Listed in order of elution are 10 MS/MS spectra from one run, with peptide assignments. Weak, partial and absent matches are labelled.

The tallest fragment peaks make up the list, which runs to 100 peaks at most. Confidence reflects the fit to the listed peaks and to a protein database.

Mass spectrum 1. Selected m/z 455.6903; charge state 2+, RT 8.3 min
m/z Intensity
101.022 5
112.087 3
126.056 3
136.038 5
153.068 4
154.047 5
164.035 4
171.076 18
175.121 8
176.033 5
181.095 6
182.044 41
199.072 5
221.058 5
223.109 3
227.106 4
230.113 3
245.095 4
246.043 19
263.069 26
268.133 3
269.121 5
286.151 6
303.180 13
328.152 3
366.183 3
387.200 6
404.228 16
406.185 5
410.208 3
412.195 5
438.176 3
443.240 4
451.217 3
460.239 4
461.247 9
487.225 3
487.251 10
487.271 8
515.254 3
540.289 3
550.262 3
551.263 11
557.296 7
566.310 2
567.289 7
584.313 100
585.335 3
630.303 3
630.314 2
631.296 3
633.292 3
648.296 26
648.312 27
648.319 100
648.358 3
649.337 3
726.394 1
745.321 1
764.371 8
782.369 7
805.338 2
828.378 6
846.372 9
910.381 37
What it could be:
* DM[Oxidation]PM[Oxidation]TQR (near certain)
Mass error: -2.6 ppm; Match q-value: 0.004
Ions assigned:
112.087: R-NH3 immonium
175.121: y1
199.072: b2-CH4SO
263.069: b2
286.151: y2-NH3
303.180: y2
387.200: y3-NH3
404.228: y3
487.271: y4-CH4SO
551.263: y4
584.313: y5-CH4SO
630.303: y5-H2O
631.296: y5-NH3
648.312: y5
910.381: precursor

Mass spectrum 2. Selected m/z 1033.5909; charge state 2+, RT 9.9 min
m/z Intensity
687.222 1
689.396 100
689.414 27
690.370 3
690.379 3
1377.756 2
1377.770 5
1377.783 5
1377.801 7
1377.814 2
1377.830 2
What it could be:
* GEVLGELGLLIDAPRSATVR (toss-up)
Ions assigned:
689.414: y6
1377.756: b14

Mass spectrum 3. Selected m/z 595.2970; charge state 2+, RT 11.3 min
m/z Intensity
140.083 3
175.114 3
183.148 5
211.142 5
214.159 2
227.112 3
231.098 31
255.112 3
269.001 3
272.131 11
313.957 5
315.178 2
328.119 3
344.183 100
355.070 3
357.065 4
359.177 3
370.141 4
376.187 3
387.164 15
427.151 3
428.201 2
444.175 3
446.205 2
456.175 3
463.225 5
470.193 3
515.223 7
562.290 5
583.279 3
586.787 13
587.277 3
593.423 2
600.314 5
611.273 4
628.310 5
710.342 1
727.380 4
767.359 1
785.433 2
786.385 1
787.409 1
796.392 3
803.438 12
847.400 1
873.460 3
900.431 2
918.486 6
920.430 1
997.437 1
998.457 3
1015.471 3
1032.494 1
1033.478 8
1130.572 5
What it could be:
* RDDGAIVSSGGR (near certain)
Mass error: -4.4 ppm; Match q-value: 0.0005
Ions assigned:
175.114: y1
255.112: b2-NH3
272.131: b2
359.177: a3
370.141: b3-NH3
376.187: y4
387.164: b3
427.151: b4-NH3
444.175: b4
446.205: y5-NH3
463.225: y5
515.223: b5
562.290: y6
586.787: precursor-NH3++
600.314: a6
611.273: b6-NH3
628.310: b6
710.342: b7-NH3
727.380: b7
785.433: y9-H2O
786.385: y9-NH3
796.392: b8-H2O
803.438: y9
900.431: y10-H2O
918.486: y10
997.437: b11-H2O
998.457: b11-NH3
1015.471: b11
1033.478: y11

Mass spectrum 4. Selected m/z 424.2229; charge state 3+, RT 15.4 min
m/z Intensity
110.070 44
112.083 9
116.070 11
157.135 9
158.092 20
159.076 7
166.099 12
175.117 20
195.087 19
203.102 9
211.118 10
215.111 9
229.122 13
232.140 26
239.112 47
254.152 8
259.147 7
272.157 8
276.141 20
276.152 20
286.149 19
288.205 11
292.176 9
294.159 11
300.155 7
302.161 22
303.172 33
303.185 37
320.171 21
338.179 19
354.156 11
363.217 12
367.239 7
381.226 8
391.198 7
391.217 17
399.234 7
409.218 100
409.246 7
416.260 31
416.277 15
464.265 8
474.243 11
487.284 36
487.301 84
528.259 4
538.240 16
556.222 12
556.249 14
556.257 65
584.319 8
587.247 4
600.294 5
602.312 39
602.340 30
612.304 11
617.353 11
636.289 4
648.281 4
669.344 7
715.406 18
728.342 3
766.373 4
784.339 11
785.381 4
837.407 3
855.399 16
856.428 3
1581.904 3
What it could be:
* HTVAM[Oxidation]IDAIAGR (near certain)
Mass error: -2.4 ppm; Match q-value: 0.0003
Ions assigned:
110.070: H immonium
158.092: y1-NH3
175.117: y1
211.118: a2
215.111: y2-NH3
232.140: y2
239.112: b2
254.152: internal TVA-H2O
272.157: internal TVA
286.149: y3-NH3
300.155: internal IDA
303.172: y3
320.171: b3-H2O
338.179: b3
381.226: a4
391.217: b4-H2O
399.234: y4-NH3
409.218: b4
416.260: y4
487.301: y5
528.259: a5
538.240: b5-H2O
556.257: b5
584.319: y6-H2O
602.312: y6
669.344: b6
715.406: y7
766.373: b7-H2O
784.339: b7
837.407: b8-H2O
855.399: b8

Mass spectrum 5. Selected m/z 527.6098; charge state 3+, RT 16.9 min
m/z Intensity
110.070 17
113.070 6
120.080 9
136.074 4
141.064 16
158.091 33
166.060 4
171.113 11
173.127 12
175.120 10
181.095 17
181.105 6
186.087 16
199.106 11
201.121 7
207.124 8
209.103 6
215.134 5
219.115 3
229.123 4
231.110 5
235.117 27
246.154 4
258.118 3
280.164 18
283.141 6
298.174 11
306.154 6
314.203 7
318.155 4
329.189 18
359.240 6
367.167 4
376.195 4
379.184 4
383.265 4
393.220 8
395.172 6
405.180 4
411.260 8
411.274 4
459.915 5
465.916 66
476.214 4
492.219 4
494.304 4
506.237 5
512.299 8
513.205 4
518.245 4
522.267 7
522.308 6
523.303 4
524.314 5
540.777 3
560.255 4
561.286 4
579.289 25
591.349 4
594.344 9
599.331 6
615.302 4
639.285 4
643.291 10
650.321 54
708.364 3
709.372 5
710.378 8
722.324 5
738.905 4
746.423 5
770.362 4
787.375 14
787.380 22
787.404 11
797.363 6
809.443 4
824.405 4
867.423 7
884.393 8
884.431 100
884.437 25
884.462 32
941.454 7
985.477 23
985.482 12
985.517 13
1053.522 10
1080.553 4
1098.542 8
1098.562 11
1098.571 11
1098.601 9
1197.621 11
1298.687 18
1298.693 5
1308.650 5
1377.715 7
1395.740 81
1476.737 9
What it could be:
* NAPTVLTPHAGEFAR (near certain)
Mass error: -2.0 ppm; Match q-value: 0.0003
Ions assigned:
110.070: H immonium
120.080: F immonium
158.091: a2
175.120: y1
186.087: b2
246.154: y2
280.164: internal PTV-H2O
283.141: b3
298.174: internal PTV
306.154: internal PHA
314.203: internal TVL
367.167: b4-NH3
376.195: y3-NH3
393.220: y3
395.172: internal HAGE
405.180: internal AGEF
411.260: internal PTVL
465.916: y13+++
492.219: internal PHAGE
522.267: y4
540.777: y10-H2O++
561.286: y5-H2O
579.289: y5
599.331: y11++
639.285: internal PHAGEF
650.321: y6
770.362: y7-NH3
787.380: y7
867.423: y8-NH3
884.437: y8
985.482: y9
985.517: b10-NH3
1080.553: y10-H2O
1098.571: y10
1197.621: y11
1298.687: y12
1377.715: y13-H2O
1395.740: y13

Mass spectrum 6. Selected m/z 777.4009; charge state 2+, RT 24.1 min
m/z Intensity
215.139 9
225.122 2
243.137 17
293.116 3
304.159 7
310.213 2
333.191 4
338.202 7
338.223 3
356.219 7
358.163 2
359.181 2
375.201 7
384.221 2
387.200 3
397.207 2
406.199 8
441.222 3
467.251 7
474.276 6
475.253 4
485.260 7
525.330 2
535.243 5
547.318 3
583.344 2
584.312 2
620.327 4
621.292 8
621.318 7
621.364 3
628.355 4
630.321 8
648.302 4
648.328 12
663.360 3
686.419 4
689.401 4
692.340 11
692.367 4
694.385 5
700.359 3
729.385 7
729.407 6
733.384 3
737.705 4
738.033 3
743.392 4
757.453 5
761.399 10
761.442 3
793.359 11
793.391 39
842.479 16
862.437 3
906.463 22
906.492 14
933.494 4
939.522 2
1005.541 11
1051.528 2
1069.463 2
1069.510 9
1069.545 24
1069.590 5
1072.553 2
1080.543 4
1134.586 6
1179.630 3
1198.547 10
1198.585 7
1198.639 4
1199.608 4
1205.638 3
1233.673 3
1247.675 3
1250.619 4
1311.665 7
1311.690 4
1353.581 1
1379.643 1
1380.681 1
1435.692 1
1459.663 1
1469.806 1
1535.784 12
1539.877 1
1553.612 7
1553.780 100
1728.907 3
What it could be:
* ELLEYLTAM[Oxidation]VAER (very likely)
Mass error: +4.2 ppm; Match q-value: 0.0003
Ions assigned:
215.139: a2
225.122: b2-H2O
243.137: b2
293.116: internal EY
304.159: y2
338.202: b3-H2O
356.219: b3
358.163: y3-NH3
375.201: y3
397.207: y7++
406.199: internal LEY
467.251: b4-H2O
474.276: y4
485.260: b4
620.327: a5
621.292: y5
630.321: b5-H2O
648.328: b5
692.340: y6
729.385: y7-CH4SO
743.392: b6-H2O
761.399: b6
793.391: y7
842.479: y8-CH4SO
862.437: b7
906.463: y8
933.494: b8
1005.541: y9-CH4SO
1051.528: y9-H2O
1069.545: y9
1080.543: b9
1134.586: y10-CH4SO
1179.630: b10
1198.585: y10
1199.608: y10 iso1
1247.675: y11-CH4SO
1250.619: b11
1311.665: y11
1379.643: b12
1553.780: precursor

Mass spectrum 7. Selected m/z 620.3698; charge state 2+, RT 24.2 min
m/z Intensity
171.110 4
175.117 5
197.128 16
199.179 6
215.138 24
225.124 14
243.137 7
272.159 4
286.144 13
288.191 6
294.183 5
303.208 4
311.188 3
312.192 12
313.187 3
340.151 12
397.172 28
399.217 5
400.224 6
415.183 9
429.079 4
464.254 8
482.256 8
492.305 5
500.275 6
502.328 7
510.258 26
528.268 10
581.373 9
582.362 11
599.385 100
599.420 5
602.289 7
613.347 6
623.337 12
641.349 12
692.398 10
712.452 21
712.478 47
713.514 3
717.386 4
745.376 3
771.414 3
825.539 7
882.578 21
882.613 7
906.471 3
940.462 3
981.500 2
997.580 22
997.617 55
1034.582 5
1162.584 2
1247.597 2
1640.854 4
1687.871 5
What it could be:
* EIDGLLPTLIR (near certain)
Mass error: +1.3 ppm; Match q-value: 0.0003
Ions assigned:
171.110: internal GL
175.117: y1
215.138: a2
225.124: b2-H2O
243.137: b2
286.144: internal IDG
294.183: internal LPT-H2O
312.192: internal LPT
340.151: b3-H2O
397.172: b4-H2O
415.183: b4
500.275: a5
502.328: y4
510.258: b5-H2O
528.268: b5
581.373: y5-H2O
582.362: y5-NH3
599.385: y5
623.337: b6-H2O
641.349: b6
712.478: y6
825.539: y7
882.578: y8
997.617: y9

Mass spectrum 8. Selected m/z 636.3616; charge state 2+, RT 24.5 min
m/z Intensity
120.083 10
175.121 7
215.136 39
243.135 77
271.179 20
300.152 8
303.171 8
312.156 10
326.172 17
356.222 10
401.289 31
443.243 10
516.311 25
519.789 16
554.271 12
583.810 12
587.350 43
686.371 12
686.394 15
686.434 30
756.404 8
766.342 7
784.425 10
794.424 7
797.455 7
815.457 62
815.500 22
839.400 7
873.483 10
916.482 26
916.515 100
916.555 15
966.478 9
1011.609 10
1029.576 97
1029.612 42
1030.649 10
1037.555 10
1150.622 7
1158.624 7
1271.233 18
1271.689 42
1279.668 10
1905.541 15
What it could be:
* LELTEVADLIR (near certain)
Mass error: -3.6 ppm; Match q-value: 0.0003
Ions assigned:
175.121: y1
215.136: a2
243.135: b2
271.179: y2-NH3
300.152: internal EVA
356.222: b3
401.289: y3
443.243: internal LTEV
516.311: y4
587.350: y5
686.434: y6
756.404: b7
797.455: y7-H2O
815.457: y7
916.515: y8
966.478: b9-H2O
1011.609: y9-H2O
1029.576: y9
1158.624: y10

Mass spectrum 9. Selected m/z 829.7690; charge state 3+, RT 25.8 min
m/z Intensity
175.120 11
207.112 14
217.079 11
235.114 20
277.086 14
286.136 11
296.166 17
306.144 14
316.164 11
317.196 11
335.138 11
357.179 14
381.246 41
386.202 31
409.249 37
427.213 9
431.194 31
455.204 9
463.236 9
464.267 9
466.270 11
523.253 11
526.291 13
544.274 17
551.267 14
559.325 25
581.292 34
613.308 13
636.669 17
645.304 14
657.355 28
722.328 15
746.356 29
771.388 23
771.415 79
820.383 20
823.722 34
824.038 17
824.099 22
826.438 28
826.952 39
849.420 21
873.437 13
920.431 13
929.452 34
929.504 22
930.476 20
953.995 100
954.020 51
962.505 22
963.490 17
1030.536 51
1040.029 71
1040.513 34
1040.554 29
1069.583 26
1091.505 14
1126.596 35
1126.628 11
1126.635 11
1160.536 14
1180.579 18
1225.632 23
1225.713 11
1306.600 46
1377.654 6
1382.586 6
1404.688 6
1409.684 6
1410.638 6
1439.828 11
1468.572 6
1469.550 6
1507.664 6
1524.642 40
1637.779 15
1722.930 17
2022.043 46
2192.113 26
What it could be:
* [Gln->pyro-Glu]-QLAIGDPSAPDTLVGPLIHEAAYR (near certain)
Mass error: +1.9 ppm; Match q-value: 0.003
Ions assigned:
175.120: y1
207.112: b2-H2O
286.136: internal IGD
296.166: b3
306.144: internal AAY
357.179: internal AIGD
381.246: a4
409.249: b4
427.213: internal PDTL
463.236: y4-NH3
466.270: b5
526.291: y9-H2O++
581.292: b6
746.356: y6
824.099: precursor-NH3+++
826.438: y15++
826.952: y15++ iso1
953.995: y18++
1040.029: b21++
1069.583: y9
1126.596: y10
1225.632: y11
1439.828: y13
1722.930: y16
2022.043: y19
2192.113: y21

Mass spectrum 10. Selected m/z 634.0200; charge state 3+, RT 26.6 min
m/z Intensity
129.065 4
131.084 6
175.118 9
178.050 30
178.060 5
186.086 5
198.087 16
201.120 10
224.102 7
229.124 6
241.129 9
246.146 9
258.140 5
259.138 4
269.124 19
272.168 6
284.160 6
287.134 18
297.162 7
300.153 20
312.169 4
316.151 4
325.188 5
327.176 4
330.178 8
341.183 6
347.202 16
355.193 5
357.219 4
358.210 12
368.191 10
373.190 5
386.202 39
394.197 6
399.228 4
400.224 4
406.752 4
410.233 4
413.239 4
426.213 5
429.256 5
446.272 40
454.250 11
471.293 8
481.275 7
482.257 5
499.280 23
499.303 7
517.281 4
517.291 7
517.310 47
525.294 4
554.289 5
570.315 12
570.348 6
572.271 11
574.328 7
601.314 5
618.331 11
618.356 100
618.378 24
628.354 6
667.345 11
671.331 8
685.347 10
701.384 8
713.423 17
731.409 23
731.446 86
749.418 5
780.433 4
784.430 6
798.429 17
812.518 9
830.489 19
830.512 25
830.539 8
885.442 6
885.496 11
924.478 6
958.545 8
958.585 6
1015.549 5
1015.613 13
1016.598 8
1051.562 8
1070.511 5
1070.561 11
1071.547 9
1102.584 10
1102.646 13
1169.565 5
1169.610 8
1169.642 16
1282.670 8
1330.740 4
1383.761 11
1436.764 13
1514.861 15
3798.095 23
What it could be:
* GASAVIADLSGQVLTAVTAR (near certain)
Mass error: -2.3 ppm; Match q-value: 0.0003
Ions assigned:
129.065: b2
175.118: y1
186.086: internal GQ
198.087: b3-H2O
201.120: internal LS
229.124: y2-NH3
258.140: internal SAV
259.138: a4
269.124: b4-H2O
287.134: b4
300.153: internal IAD
316.151: internal DLS
330.178: y3-NH3
347.202: y3
357.219: y7-H2O++
358.210: a5
368.191: b5-H2O
386.202: b5
399.228: internal VIAD
406.752: y8-H2O++
413.239: internal IADL
429.256: y4-NH3
446.272: y4
471.293: a6
481.275: b6-H2O
499.280: b6
499.303: y5-H2O
517.310: y5
570.315: b7
601.314: y6-NH3
618.356: y6
628.354: precursor-NH3+++
667.345: b8-H2O
685.347: b8
701.384: y14++
713.423: y7-H2O
731.446: y7
749.418: y15-NH3++
780.433: b9-H2O
798.429: b9
812.518: y8-H2O
830.512: y8
885.442: b10
924.478: b11-H2O
958.585: y9
1015.613: y10
1070.561: b12
1071.547: b12 iso1
1102.646: y11
1169.610: b13
1282.670: b14
1330.740: y13
1383.761: b15
1436.764: b16-H2O
1514.861: y15

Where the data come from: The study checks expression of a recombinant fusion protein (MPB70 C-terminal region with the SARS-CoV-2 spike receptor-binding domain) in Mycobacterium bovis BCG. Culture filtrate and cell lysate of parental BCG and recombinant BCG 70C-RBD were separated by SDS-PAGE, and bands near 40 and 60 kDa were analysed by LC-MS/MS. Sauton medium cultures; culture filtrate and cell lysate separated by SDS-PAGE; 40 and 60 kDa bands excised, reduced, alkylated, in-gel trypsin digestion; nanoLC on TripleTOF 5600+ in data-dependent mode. Experimental condition: organism: Mycobacterium bovis BCG; medium: Sauton medium; extract: SDS-PAGE gel band, in-gel trypsin digest. Proteins were cut into peptides with trypsin. Note that the instrument was TripleTOF 5600.